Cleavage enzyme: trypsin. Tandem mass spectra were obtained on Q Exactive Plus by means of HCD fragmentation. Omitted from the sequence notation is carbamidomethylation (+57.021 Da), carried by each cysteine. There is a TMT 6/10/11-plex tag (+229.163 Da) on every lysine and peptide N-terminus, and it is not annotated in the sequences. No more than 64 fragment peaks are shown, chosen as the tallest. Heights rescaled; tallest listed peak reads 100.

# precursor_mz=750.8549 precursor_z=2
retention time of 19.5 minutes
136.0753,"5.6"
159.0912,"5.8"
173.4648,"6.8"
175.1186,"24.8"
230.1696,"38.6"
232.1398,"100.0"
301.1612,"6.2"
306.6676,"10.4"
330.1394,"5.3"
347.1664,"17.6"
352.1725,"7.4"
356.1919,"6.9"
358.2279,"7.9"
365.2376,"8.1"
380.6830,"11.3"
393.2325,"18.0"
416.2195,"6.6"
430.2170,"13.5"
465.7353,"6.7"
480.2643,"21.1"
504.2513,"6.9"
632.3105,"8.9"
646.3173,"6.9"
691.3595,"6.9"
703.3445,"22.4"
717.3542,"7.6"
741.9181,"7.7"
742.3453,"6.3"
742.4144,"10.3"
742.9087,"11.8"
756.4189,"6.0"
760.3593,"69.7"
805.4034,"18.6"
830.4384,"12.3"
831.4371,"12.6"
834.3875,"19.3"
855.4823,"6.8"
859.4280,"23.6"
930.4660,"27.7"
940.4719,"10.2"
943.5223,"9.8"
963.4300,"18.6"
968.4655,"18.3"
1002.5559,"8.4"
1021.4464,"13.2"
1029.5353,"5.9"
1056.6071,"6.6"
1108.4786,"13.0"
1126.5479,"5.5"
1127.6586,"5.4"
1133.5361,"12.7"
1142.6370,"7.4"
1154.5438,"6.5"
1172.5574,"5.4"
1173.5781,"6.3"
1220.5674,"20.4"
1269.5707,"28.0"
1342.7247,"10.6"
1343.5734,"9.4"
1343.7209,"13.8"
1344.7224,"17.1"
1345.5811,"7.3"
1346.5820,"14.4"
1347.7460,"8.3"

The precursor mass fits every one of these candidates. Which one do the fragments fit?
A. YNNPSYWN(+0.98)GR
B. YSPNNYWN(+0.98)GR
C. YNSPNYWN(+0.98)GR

B, which is YSPNNYWN(+0.98)GR. Number of matched b and y ions: 9 for A, 12 for B and 10 for C.

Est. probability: 99%
Fragment matches: y1 +R 175.1186; y2 +G 232.1398; y3 +N(+0.98) 347.1664; y8 1021.4464; y9 +S 1108.4786; b1 +Y 393.2325; b2 +S 480.2643; b4 +PN 691.3595; b5 +N 805.4034; b6 +Y 968.4655; b7 +W 1154.5438; b8 +N(+0.98) 1269.5707; y3-17 330.1394; a1 365.2376; a6 940.4719; a7 1126.5479; precursor-17(2+) 742.3453; imm Y 136.0753; imm W 159.0912; tag ion 230.1696